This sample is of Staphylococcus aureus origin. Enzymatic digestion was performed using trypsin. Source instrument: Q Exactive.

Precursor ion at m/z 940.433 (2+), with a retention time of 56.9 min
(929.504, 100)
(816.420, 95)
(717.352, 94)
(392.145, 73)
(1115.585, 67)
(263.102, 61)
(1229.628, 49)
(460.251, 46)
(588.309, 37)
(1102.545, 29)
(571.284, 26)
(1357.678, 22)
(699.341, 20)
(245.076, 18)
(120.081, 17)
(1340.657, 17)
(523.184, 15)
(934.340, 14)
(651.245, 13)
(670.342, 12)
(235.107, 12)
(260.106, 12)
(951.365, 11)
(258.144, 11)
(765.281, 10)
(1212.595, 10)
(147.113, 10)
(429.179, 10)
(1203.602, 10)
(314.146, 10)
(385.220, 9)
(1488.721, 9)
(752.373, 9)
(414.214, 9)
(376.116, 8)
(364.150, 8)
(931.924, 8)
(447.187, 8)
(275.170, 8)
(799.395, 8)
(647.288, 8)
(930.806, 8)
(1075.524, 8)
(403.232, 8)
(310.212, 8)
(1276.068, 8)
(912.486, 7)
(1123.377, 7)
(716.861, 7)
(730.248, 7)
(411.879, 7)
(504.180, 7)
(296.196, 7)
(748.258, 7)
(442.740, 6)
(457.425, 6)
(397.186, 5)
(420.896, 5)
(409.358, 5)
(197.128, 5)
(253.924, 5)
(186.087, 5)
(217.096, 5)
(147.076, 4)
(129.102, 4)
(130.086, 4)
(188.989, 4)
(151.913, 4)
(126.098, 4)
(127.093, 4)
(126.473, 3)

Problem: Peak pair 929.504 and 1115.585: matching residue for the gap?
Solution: Gap: 186.081 | Match: tryptophan (W) | Residue mass: 186.079

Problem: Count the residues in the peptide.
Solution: 15 amino acid residues.

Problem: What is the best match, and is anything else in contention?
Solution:
1. FDEMQNWLVEQGQQK (confident)

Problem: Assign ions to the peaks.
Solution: 147.113 = y1, 275.170 = y2, 403.232 = y3, 460.251 = y4, 588.309 = y5, 717.352 = y6, 816.420 = y7, 929.504 = y8, 1115.585 = y9, 1229.628 = y10, 1357.678 = y11, 1488.721 = y12, 263.102 = b2, 392.145 = b3, 523.184 = b4, 651.245 = b5, 765.281 = b6, 951.365 = b7, 129.102 = y1-H2O, 130.086 = y1-NH3, 258.144 = y2-NH3, 385.220 = y3-H2O, 571.284 = y5-NH3, 699.341 = y6-H2O, 799.395 = y7-NH3, 912.486 = y8-NH3, 1212.595 = y10-NH3, 1340.657 = y11-NH3, 670.342 = y11-H2O++, 748.258 = b6-NH3, 934.340 = b7-NH3, 235.107 = a2, 364.150 = a3, 931.924 = p-NH3++, 186.087 = internal-QG, 245.076 = internal-DE, 260.106 = internal-MQ, 314.146 = internal-QGQ, 376.116 = internal-DEM, 414.214 = internal-NWL, 120.081 = imm. F

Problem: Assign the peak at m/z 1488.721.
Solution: m/z 1488.721 is due to y12, that is, the last 12 residues (MQNWLVEQGQQK), charge 1+.

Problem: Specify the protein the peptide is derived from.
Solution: Probable dual-specificity RNA methyltransferase RlmN (rlmN, Q99UQ0), residues 26 to 40.